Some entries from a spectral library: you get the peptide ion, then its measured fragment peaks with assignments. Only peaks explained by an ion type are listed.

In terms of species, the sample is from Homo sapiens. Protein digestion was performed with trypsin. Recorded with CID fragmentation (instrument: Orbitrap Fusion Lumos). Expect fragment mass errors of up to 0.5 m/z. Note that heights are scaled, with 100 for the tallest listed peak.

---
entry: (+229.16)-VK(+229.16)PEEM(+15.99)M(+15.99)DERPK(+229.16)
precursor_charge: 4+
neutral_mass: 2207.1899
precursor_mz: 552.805
mass: [380.0, 521.2, 725.9]
RelativeIntensity: [100, 66, 14]
label: ["y4²⁺", "b5²⁺", "b8²⁺"]
Assignment confidence: 99%

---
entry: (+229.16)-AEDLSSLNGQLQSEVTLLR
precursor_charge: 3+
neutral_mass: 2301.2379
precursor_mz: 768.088
mass: [288.2, 401.3, 473.5, 502.3, 503.4, 559.0, 594.1, 601.5, 622.7, 658.4, 679.7, 730.6, 731.7, 743.8, 745.4, 817.6, 818.6, 832.5, 842.3, 901.4, 927.6, 945.6, 951.9, 1058.7, 1059.7, 1060.7, 1244.7, 1245.8]
RelativeIntensity: [20, 18, 12, 47, 12, 17, 9, 16, 18, 13, 100, 16, 7, 16, 17, 38, 25, 17, 6, 52, 11, 57, 30, 21, 28, 10, 11, 8]
label: ["y2", "y3", "y8²⁺ or b7²⁺", "y4", "y4+i", "b9²⁺", "y10²⁺", "y5", "y11²⁺ or b10²⁺", "b4", "y12²⁺ or b11²⁺", "y6", "y6+i", "b12²⁺", "b5", "y7", "y7+i", "b6", "b14-H2O²⁺", "b15²⁺", "b7-H2O or y8-H2O", "y8 or b7", "b16²⁺", "y9", "b8", "b8+i", "b10", "b10+i"]
Assignment confidence: 99%

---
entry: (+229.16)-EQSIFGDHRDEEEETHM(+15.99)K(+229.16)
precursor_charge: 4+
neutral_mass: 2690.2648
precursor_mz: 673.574
mass: [330.9, 376.4, 381.3, 523.4, 524.4, 562.9, 642.4, 966.3, 1006.6]
RelativeIntensity: [6, 8, 7, 11, 3, 100, 5, 23, 40]
label: ["y3²⁺", "y1", "y4²⁺", "y2", "y2+i", "y11³⁺", "y3-H2O", "b14²⁺", "b7"]
Assignment confidence: 99%